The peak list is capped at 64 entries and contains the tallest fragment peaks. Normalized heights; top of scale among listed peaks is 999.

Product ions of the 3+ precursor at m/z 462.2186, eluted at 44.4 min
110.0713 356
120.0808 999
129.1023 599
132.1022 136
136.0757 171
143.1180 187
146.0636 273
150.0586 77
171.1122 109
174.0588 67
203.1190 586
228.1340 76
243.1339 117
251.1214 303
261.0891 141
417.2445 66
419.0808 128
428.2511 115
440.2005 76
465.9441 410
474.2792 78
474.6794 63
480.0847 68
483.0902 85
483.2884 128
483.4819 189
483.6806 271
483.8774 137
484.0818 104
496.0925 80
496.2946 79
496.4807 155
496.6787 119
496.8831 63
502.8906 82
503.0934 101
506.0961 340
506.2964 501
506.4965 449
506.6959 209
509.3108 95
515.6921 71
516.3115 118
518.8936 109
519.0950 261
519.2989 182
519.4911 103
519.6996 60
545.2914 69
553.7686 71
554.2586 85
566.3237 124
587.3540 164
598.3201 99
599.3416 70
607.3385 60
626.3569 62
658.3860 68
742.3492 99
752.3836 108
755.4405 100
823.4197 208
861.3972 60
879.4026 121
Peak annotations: 150.0586 is y1 +M, 554.2586 is y4 +FKE, 742.3492 is y6 +TS, 879.4026 is y7 +H, 440.2005 is y7++, 553.7686 is b9++, 261.0891 is y2-H2O, 861.3972 is y7-H2O, 251.1214 is a2, 110.0713 is imm. H, 120.0808 is imm. F
Proposed sequence: FMVQHTSFKEM
Match confidence: almost certain
Not ruled out: none
PTMs: none
Mass error: +1.8 ppm
Intensity explained: 22%
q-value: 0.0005
Protein: Sulfotransferase 1A3 (SULT1A3, P0DMM9)
Observed mass: 1383.634 Da
Order not fixed by the main ion series: F1-Q4, T6-S7, F8-K9

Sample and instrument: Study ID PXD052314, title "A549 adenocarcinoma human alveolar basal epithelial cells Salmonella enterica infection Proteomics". Organisms in this study: Escherichia coli and Homo sapiens. No digest: the peptides were measured without adding a protease. Instrument: Orbitrap Exploris 480 (fragmentation by HCD).